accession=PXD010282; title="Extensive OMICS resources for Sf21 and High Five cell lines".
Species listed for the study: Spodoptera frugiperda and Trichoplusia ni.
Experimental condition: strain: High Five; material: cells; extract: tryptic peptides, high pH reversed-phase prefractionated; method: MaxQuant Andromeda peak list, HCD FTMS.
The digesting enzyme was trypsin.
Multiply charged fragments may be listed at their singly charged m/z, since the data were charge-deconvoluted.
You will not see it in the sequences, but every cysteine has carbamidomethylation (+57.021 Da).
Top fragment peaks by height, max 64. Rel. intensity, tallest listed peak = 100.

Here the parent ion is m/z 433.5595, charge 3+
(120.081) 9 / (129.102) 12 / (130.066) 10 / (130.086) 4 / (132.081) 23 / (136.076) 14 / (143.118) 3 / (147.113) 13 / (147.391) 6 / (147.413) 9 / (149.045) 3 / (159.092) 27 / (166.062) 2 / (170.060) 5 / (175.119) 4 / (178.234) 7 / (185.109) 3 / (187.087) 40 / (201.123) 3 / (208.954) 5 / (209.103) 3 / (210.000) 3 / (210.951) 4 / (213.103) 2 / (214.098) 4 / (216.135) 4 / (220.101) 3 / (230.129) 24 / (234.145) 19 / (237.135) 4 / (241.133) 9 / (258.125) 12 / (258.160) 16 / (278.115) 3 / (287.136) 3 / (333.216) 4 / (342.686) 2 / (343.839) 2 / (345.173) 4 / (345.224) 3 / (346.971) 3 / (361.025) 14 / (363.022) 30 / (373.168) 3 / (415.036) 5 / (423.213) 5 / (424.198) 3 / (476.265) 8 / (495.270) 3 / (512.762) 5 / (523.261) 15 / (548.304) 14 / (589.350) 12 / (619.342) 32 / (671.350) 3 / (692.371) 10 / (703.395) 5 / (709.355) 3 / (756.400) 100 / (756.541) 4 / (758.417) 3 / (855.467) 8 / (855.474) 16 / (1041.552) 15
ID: AWWVHASQVSK
Confidence in the match: confident
PTMs: none
Calculated mass: 1297.6568 Da
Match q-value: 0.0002
Species: Trichoplusia ni
Residues the ladder does not order: A1-W2, S7-Q8
Annotated peaks: 147.113 is y1; 234.145 is y2; 333.216 is y3; 548.304 is y5; 619.342 is y6; 756.400 is y7; 855.467 is y8; 1041.552 is y9; 258.125 is b2; 129.102 is y1-H2O; 130.086 is y1-NH3; 216.135 is y2-H2O; 512.762 is y9-NH3²⁺; 230.129 is a2; 209.103 is HA internal; 237.135 is VH internal; 287.136 is ASQ internal; 345.173 is WW-CO internal; 373.168 is WW internal; 423.213 is WVH internal; 159.092 is immonium W